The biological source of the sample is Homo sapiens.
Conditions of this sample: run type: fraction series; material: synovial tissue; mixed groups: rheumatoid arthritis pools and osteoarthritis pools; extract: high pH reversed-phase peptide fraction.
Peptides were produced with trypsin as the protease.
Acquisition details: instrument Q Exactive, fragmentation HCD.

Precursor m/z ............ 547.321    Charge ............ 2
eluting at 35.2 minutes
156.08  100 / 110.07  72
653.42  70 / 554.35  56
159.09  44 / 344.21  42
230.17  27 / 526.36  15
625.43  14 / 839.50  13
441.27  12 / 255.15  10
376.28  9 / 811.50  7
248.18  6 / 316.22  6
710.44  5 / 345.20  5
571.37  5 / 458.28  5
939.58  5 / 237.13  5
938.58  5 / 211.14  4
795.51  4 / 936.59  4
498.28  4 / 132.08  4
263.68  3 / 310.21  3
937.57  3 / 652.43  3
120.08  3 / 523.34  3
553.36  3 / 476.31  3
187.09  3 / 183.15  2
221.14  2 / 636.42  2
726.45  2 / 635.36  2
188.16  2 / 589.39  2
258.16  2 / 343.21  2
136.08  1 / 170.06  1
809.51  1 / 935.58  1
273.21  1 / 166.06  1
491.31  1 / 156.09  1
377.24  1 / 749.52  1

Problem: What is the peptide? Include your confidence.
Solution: [TMT6plex]-NPLVWVH
Match confidence: near certain

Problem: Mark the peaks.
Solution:
- H immonium, 110.07
- y1, 156.08
- W immonium, 159.09
- int PL-CO, 183.15
- int PL, 211.14
- intact tag, 230.17
- y2-H2O, 237.13
- y2, 255.15
- int PLV, 310.21
- a1, 316.22
- b1, 344.21
- b2, 441.27
- a3, 526.36
- b3, 554.35
- a4, 625.43
- b4, 653.42
- a5, 811.50
- b5, 839.50

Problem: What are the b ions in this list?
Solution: b1, b2, b3, b4 and b5.

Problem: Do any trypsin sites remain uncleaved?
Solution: No missed sites.